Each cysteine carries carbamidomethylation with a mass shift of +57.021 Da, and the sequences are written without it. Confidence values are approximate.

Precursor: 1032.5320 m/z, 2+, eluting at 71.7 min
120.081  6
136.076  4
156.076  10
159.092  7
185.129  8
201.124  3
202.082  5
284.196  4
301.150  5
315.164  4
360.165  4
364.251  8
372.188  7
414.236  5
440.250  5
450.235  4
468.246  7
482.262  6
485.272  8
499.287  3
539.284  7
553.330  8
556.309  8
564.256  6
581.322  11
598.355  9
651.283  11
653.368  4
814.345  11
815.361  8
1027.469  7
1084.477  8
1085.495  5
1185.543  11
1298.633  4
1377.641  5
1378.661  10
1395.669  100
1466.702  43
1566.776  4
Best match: LALSNVAPLTGNVYSGFGFH
Estimated confidence: 0.99
PTMs: none
Chemical formula: C96H142N24O27
Precursor error: +0.9 ppm
Share of listed intensity explained: 78%
Backbone bonds with an ion: 13 of 19
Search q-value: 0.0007
Organism: Homo sapiens
Measured neutral mass: 2063.049 Da
Cleavage: one end was not made by the enzyme
Residues whose order the peaks leave open: L1-A2, L3-N5, N12-V13, G16-F17, G18-F19
Fragment ions:
1395.669: y13+
1466.702: y14+
581.322: b6-NH3+
814.345: y7+
651.283: y6+
1185.543: y11+
1378.661: y13-NH3+
156.076: y1+
598.355: b6+
185.129: b2+
1084.477: y10+
372.188: int SNVA
1027.469: y9+
564.256: y5+
120.081: immonium F
482.262: b5-NH3+
301.150: int SNV
414.236: int LSNV
202.082: int SN
1377.641: y13-H2O+
136.076: immonium Y
315.164: int LSN
360.165: y3+
1298.633: y12+
499.287: b5+
201.124: int LS

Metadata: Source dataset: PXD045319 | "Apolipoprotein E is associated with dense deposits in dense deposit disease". The sample was prepared from Homo sapiens. The study compares the glomerular proteome of two forms of C3 glomerulopathy, dense deposit disease and C3 glomerulonephritis, to explain why deposits appear dense only in dense deposit disease. Glomeruli were laser-microdissected from kidney biopsies of patient cases and controls and analysed by label-free LC-MS/MS. Sample details: material: laser-microdissected glomeruli (FFPE kidney biopsy). The proteins were cleaved with trypsin.